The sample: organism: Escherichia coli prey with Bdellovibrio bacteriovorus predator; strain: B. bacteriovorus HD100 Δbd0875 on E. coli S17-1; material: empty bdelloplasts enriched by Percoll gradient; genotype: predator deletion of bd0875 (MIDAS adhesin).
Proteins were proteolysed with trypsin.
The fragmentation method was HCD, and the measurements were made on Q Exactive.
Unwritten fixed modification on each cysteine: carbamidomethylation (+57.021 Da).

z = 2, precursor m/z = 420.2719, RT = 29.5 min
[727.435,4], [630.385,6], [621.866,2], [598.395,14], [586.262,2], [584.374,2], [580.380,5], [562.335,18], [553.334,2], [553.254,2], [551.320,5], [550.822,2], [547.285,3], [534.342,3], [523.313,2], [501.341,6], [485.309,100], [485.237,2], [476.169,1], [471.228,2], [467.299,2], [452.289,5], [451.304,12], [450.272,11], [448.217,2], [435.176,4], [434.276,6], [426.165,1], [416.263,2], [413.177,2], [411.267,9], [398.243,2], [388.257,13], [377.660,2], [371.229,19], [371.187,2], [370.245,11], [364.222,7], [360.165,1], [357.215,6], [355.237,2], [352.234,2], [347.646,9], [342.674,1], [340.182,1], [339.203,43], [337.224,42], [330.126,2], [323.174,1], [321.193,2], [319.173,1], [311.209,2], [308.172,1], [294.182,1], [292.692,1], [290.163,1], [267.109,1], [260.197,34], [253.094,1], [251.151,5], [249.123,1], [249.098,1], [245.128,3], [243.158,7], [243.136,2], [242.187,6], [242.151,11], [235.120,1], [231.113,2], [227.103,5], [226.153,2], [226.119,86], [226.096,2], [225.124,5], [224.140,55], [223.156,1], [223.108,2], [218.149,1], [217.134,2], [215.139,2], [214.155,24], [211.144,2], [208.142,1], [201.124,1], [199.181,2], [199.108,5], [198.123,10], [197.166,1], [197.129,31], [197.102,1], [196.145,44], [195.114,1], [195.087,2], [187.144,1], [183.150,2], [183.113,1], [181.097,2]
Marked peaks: 260.197: y2 +LK, 388.257: y3 +Q, 485.309: y4 +P, 243.158: y4++, 598.395: y5 +I, 242.151: b2 +QL, 355.237: b3 +I, 452.289: b4 +P, 242.187: y2-H2O, 370.245: y3-H2O, 371.229: y3-NH3, 467.299: y4-H2O, 224.140: b2-H2O, 225.124: b2-NH3, 337.224: b3-H2O, 434.276: b4-H2O, 562.335: b5-H2O, 214.155: a2, 411.267: p-H2O++, 183.150: IP-CO internal, 198.123: PQ-CO internal, 211.144: IP internal, 226.119: PQ internal, 339.203: IPQ internal
Best candidate: QLIPQLK (confidence 75%)